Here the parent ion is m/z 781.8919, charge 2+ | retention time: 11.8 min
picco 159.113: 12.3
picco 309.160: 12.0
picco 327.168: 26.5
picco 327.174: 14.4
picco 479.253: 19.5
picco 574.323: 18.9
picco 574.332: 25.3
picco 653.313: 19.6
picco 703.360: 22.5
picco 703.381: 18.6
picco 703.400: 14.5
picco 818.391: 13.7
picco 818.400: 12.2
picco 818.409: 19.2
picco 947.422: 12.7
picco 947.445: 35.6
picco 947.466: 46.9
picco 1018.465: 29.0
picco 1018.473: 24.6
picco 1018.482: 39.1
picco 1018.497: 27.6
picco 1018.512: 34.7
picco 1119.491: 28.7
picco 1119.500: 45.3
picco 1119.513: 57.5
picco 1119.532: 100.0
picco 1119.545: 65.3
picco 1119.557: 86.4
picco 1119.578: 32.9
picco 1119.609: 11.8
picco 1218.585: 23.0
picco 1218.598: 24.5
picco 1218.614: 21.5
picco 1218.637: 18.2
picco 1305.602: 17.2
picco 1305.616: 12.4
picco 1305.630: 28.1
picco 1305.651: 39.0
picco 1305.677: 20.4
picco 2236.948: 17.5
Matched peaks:
b(4)-18 327.168
y(5) 574.332
y(12)^2 653.313
y(6) 703.381
y(7) 818.400
y(8) 947.445
y(9) 1018.482
y(10) 1119.532
y(11) 1218.598
y(12) 1305.630
Hits:
1) ASVSVTAEDEGTQRL (confidence 99%)
Mods: none | Formula: C63H107N19O27 | Calculated monoisotopic mass: 1561.7584 Da | Precursor error: +6.9 ppm | Explained intensity: 29% | Backbone bonds with an ion: 8 of 14 | From protein: Intercellular adhesion molecule 1 (ICAM1, P05362) | Position in protein: 274-288 | Species: Homo sapiens | Stretches of unproven order: A1-V3, G11-L15

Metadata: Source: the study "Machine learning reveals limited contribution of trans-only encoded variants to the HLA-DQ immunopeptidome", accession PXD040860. The material is from Homo sapiens. Which protease was used? None; the peptides were measured undigested. Instrument used: TripleTOF 5600.